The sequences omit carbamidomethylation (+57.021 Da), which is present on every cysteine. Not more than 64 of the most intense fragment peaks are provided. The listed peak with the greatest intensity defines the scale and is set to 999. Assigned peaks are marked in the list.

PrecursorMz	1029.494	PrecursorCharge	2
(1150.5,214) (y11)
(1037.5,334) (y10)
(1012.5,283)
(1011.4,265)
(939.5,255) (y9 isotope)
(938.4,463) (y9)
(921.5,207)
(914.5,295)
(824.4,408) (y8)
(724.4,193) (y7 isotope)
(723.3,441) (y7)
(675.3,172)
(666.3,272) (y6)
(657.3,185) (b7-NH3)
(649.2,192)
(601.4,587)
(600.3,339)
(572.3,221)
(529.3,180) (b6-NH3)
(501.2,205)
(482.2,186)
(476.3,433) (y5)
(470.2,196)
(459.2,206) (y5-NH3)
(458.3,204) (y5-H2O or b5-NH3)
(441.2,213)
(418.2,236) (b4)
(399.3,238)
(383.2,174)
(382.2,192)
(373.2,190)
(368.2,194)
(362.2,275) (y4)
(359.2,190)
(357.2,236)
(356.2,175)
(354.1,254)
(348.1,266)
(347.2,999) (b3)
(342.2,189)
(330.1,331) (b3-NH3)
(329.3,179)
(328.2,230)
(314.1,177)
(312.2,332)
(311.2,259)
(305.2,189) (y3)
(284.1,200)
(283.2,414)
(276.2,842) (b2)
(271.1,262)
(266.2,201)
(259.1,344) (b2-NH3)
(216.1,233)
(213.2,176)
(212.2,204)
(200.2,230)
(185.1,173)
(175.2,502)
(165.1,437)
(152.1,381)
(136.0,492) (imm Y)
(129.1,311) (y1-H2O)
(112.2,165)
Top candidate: M[Oxidation]QAAGAQAYLVNTGW[Trp->Kynurenin]NGTGK, probability 90%
Modifications: oxidation on M1 and oxidation to kynurenine on W15; Calculated mass: 2056.9636 Da; Matched intensity: 43%; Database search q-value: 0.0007; Species: Escherichia coli; Precursor neutral mass: 2056.973 Da; Order not shown by the fragments: M1-Q2, G5-Y9, T18-K20

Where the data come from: The sample derives from Escherichia coli. Sample details: material: cell pellet; medium: Mueller-Hinton II broth; time: overnight culture. Peptides were produced with trypsin as the protease. Instrument = Orbitrap Fusion Lumos; fragmentation = HCD. Fragment m/z values are accurate only to about 0.5.